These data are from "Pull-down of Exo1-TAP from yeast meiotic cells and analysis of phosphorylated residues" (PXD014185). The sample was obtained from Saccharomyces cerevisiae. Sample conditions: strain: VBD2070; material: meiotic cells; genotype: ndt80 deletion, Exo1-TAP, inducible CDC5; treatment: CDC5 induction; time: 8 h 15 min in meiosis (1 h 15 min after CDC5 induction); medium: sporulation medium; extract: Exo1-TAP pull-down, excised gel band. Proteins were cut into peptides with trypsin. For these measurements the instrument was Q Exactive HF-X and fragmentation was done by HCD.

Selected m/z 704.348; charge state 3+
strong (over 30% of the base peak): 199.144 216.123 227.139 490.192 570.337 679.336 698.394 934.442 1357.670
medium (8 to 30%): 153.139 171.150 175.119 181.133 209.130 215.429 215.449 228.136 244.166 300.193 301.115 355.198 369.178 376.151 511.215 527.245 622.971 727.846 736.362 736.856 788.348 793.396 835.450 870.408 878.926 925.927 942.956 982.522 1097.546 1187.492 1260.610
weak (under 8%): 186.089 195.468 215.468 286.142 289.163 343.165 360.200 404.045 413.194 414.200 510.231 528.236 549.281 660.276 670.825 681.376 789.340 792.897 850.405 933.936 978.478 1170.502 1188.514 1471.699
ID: [Acetyl]-IAQGDLNPYDFHQPLANR
Confidence in the match: 0.85
Modifications: acetylation on the N-terminus
Calculated mass: 2110.0232 Da
Explained intensity: 76%
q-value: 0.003
Protein match: Exodeoxyribonuclease 1 (EXO1, P39875)
Position in protein: 345-362
Order not shown by the fragments: P14-L15
Matched peaks:
y1 175.119
internal-QG 186.089
a2 199.144
b2-H2O 209.130
b2 227.139
internal-LN 228.136
internal-GDL 286.142
y2 289.163
internal-QGD 301.115
internal-DLN 343.165
b3 355.198
y3 360.200
internal-PYD 376.151
internal-FHQ 413.194
internal-QGDL 414.200
internal-NPYD 490.192
b5 527.245
y9++ 549.281
y5 570.337
internal-PYDFH 660.276
y11-NH3++ 670.825
y11++ 679.336
y6-NH3 681.376
y6 698.394
y12-NH3++ 727.846
y12++ 736.362
y13++ 792.897
y13++ isotope 793.396
y7 835.450
y14++ 850.405
y15-NH3++ 870.408
y15++ 878.926
y16-H2O++ 933.936
y16-NH3++ 934.442
y16++ 942.956
y17++ 978.478
y8 982.522
y9 1097.546
y10 1260.610
y11 1357.670
y12 1471.699